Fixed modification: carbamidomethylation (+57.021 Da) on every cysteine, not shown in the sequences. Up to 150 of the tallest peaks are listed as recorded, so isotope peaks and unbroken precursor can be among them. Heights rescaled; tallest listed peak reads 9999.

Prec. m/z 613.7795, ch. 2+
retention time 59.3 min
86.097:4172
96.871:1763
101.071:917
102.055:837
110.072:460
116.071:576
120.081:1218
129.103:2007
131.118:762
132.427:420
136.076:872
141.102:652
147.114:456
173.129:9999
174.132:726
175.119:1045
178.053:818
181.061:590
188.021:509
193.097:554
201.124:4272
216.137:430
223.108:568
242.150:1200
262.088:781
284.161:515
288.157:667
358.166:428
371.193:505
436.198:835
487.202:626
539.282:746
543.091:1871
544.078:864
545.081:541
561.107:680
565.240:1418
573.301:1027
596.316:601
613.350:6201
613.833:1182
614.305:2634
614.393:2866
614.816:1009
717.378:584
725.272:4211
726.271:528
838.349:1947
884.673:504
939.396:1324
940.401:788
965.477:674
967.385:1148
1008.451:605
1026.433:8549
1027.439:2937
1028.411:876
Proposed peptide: TVSTLCETCR (99%)
PTMs: only the fixed ones; Monoisotopic mass: 1225.5431 Da; Backbone bonds with an ion: 7 of 9; From protein: Importin beta-like protein KAP122 (KAP122, P32767); Position in protein: 664-673; Precursor neutral mass: 1225.544 Da; Order not shown by the fragments: T1-V2, T8-C9
Annotated peaks: y1 at 175.119, y3 at 436.198, y4 at 565.240, y5 at 725.272, y6 at 838.349, y7 at 939.396, y8 at 1026.433, b2 at 201.124, b3 at 288.157, b4-H2O at 371.193, a2 at 173.129, internal-TC at 262.088, immonium L/I at 86.097, immonium E at 102.055, a2 M+1 at 174.132, y5 M+1 at 726.271, y7 M+1 at 940.401, y8 M+1 at 1027.439

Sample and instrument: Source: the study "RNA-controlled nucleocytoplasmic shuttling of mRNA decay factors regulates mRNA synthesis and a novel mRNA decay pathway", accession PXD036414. The biological material was derived from Saccharomyces cerevisiae. Sample details: treatment: anti-FLAG pull-down (bait Xrn1-FLAG); extract: SDS-PAGE in-gel tryptic digest. Proteolytic enzyme: trypsin. Spectra were recorded on Q Exactive using HCD fragmentation.